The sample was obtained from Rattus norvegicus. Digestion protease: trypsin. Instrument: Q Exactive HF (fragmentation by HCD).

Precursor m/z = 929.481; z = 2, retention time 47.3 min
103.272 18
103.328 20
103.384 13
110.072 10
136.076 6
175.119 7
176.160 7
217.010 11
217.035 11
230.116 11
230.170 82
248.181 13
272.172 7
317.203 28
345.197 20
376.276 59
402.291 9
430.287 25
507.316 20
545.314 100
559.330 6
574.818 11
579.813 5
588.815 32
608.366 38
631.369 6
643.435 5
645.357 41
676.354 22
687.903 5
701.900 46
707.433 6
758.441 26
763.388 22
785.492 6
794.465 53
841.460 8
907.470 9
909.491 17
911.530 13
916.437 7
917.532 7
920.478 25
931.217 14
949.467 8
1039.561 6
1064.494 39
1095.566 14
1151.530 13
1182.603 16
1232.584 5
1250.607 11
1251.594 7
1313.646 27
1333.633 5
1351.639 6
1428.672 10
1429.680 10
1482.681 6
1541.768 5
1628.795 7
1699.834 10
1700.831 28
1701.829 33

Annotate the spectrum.
230.170 -> tag ion | 317.203 -> b1 | 376.276 -> y1 | 402.291 -> a2 | 430.287 -> b2 | 507.316 -> y2 | 545.314 -> b3 | 608.366 -> y3 | 676.354 -> b4 | 707.433 -> y4 | 763.388 -> b5 | 794.465 -> y5 | 909.491 -> y6 | 920.478 -> precursor-H2O^2 | 949.467 -> b6 | 1064.494 -> b7 | 1095.566 -> y7 | 1151.530 -> b8 | 1182.603 -> y8 | 1232.584 -> b9-H2O | 1313.646 -> y9 | 1333.633 -> b10-H2O | 1351.639 -> b10 | 1428.672 -> y10 | 1429.680 -> y10 M+1 | 1482.681 -> b11 | 1541.768 -> y11

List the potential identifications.
- [TMT6plex]-SIDMSWDSVTMK[TMT6plex], almost certain, 99%